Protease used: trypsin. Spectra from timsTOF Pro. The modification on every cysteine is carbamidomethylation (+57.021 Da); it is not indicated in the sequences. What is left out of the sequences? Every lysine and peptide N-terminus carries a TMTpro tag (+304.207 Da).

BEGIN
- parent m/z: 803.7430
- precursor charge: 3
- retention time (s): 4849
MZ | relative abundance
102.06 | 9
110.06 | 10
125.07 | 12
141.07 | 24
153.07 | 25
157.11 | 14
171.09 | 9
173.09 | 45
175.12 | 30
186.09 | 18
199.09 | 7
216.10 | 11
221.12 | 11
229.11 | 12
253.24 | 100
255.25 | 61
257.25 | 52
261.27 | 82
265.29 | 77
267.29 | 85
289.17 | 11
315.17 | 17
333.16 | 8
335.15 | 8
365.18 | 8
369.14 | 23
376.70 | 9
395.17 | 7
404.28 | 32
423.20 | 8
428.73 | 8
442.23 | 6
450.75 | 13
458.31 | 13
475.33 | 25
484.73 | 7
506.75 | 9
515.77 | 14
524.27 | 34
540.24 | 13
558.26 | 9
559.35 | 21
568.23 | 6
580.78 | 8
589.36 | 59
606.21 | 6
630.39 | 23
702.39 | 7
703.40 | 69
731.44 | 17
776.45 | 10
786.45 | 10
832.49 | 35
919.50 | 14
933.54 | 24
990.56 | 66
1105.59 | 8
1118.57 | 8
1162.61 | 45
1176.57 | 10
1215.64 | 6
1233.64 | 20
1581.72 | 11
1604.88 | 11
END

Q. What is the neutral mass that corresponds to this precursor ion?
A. It is 2408.207 Da, since (m/z − 1.00728) × 3 gives that value.

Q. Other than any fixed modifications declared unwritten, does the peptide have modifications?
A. No reportable modification.

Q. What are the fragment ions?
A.
y1+ +R	175.12
y4+ +VLA	458.31
y5+ +T	559.35
y6+ +A	630.39
y7+ +T	731.44
y8+ +T	832.49
y9+ +T	933.54
y10+ +G	990.56
y11+ +D	1105.59
y12+ +G	1162.61
y13+ +A	1233.64
b1+ +V	404.28
b3+ +AN	589.36
b4+ +N	703.40
b8+	1176.57
y13-H2O+	1215.64
b5-H2O+	786.45
E immonium	102.06

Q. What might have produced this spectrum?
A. VANNTNEEAGDGTTTATVLAR
How sure: almost certain, 99%

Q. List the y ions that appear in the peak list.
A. y1, y4, y5, y6, y7, y8, y9, y10, y11, y12 and y13.